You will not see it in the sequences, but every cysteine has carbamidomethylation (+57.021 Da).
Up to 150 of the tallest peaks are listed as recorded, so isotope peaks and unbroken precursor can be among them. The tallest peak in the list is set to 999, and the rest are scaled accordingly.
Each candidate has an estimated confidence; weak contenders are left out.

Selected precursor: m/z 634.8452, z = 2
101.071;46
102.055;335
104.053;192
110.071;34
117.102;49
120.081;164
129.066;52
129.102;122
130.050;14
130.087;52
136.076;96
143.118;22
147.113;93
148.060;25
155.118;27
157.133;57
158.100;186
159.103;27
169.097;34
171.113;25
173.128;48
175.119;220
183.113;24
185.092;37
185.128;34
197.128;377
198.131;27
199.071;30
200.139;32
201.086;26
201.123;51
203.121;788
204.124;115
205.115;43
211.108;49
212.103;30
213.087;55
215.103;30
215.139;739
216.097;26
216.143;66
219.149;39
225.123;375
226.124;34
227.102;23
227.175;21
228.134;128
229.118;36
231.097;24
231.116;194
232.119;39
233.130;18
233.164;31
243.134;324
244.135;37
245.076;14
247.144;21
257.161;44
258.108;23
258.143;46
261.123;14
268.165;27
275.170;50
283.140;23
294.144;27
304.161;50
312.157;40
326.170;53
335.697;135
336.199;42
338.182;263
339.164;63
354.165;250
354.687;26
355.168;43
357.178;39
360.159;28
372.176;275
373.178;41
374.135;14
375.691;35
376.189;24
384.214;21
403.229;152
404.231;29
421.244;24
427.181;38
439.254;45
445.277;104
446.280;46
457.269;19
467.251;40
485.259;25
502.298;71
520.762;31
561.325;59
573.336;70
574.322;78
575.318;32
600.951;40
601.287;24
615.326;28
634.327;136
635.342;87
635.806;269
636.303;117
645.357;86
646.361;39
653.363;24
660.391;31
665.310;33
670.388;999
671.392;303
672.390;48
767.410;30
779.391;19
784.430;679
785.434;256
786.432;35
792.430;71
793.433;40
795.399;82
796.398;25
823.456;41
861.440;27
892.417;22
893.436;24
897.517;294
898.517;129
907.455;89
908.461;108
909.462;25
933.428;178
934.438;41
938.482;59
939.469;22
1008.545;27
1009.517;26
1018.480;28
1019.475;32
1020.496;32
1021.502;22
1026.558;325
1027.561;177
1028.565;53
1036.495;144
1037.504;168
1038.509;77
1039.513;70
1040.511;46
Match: EIEINPAVVER (0.99)
Mods: none
Calculated monoisotopic mass: 1267.6772 Da
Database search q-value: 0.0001
Measured neutral mass: 1267.676 Da
Residues the ladder does not order: E1-I2
Ion assignments:
175.119 → y1 +R
304.161 → y2 +E
403.229 → y3 +V
502.298 → y4 +V
573.336 → y5 +A
670.388 → y6 +P
335.697 → y6++
784.430 → y7 +N
897.517 → y8 +I
1026.558 → y9 +E
243.134 → b2 +EI
372.176 → b3 +E
485.259 → b4 +I
653.363 → y6-NH3
767.410 → y7-NH3
1008.545 → y9-H2O
225.123 → b2-H2O
354.165 → b3-H2O
467.251 → b4-H2O
102.055 → a1
215.139 → a2
457.269 → a4
143.118 → internal AV-CO
169.097 → internal PA
171.113 → internal AV
200.139 → internal IN-CO
201.123 → internal VE-CO
211.108 → internal VE-H2O
212.103 → internal NP
228.134 → internal IN
229.118 → internal VE
268.165 → internal PAV
283.140 → internal NPA
339.164 → internal EIN-H2O
357.178 → internal EIN
216.143 → a2 isotope
226.124 → b2-H2O isotope
244.135 → b2 isotope
336.199 → y6++ isotope
355.168 → b3-H2O isotope
373.178 → b3 isotope
404.231 → y3 isotope
671.392 → y6 isotope
672.390 → y6 2nd isotope
785.434 → y7 isotope
786.432 → y7 2nd isotope
898.517 → y8 isotope
1027.561 → y9 isotope
1028.565 → y9 2nd isotope
Likely co-fragmented peptide: MVEDFAEGLQK [z=2] - y1 147.113, b2 231.116, y2 275.170, b3 360.159, y4 445.277, y5 574.322, y6 645.357, y8 907.455, y9 1036.495

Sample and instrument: Biological source: Giardia lamblia ATCC 50803. The sample: material: trophozoite cells; medium: TYI-S-33; strain: WB-C6; genotype: parental, metronidazole sensitive. Digestion enzyme: trypsin. Instrument = Q Exactive Plus; fragmentation = HCD.